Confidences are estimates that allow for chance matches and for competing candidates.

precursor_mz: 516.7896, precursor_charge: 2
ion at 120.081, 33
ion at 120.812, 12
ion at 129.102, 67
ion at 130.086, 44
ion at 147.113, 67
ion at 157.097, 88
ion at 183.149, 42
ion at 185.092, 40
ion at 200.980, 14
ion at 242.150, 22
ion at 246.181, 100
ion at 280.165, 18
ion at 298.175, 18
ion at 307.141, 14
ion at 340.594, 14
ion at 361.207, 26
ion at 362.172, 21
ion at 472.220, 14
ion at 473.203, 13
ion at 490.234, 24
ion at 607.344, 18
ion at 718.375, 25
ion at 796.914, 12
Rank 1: SPLQFVDVK
Posterior probability: 99%
Modifications: none
Monoisotopic mass: 1031.5651 Da
Mass error: -0.5 ppm
Matched intensity: 79%
Backbone bonds with an ion: 6 of 8
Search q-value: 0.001
Neutral mass: 1031.565 Da
Fragment ions: 120.081: imm(F); 129.102: y1-H2O; 130.086: y1-NH3; 147.113: y1; 157.097: a2; 185.092: b2; 242.150: internal-LQ; 246.181: y2; 280.165: b3-H2O; 298.175: b3; 361.207: y3; 362.172: internal-FVD; 607.344: y5; 718.375: y6-NH3

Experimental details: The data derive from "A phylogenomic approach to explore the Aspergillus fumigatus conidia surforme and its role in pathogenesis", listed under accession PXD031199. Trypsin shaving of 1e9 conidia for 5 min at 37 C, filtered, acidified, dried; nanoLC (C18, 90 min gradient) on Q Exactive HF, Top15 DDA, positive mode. Recorded for this sample: material: conidial surface peptides (trypsin shaving); medium: potato dextrose agar. Digestion protease: trypsin. The peptides were measured on Q Exactive HF.